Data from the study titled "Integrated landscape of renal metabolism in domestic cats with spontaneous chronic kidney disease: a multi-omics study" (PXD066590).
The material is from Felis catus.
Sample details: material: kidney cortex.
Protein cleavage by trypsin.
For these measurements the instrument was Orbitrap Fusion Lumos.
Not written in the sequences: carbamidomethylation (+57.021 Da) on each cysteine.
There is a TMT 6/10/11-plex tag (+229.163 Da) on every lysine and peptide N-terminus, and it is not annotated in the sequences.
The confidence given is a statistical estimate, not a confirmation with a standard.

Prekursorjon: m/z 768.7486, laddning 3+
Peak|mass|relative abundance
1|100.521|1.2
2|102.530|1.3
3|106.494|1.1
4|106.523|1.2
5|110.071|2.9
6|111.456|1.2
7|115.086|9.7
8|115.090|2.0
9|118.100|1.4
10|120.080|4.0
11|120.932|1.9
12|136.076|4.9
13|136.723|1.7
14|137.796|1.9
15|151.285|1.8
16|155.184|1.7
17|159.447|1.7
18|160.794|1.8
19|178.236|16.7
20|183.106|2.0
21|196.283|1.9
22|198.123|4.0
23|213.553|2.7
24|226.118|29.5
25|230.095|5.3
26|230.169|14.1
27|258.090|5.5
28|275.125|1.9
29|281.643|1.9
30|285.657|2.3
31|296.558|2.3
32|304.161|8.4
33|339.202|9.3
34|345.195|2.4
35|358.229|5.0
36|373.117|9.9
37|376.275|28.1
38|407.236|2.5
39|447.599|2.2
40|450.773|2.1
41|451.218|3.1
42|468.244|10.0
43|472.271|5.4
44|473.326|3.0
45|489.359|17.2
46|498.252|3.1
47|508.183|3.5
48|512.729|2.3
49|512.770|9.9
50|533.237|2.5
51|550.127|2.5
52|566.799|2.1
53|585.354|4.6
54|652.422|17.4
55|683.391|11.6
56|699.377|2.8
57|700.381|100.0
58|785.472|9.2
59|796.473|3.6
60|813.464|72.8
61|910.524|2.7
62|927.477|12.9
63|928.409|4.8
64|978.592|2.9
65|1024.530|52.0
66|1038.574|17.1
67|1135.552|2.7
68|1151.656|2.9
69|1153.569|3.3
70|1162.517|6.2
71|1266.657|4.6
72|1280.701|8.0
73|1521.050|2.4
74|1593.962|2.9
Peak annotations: 700.381 is b4 | 813.464 is b5 | 1024.530 is y6 | 226.118 is internal PQ | 376.275 is y1 | 652.422 is y3 | 489.359 is y2 | 1038.574 is b7 | 230.169 is intact tag | 927.477 is y5 | 468.244 is internal PQLE | 373.117 is internal PCD | 512.770 is y6++ | 339.202 is internal IPQ | 785.472 is a5 | 1280.701 is b9 | 258.090 is internal PC | 472.271 is b2 | 230.095 is internal PC-CO | 358.229 is b1 | 136.076 is immonium Y | 1266.657 is y8 | 585.354 is b3 | 198.123 is internal PQ-CO | 1153.569 is y7 | 1151.656 is b8 | 1135.552 is y7-H2O | 910.524 is b6
Top hit: QNLDIPQLEPCDYLK
Reliability: 0.99
Modified residues: only the fixed ones
Formula: C97[13C]8H168N22[15N]2O31S
Precursor mass error: +0.1 ppm
Intensity explained: 76%
Cleavages seen: 13 of 14
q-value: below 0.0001
Precursor neutral mass: 2303.224 Da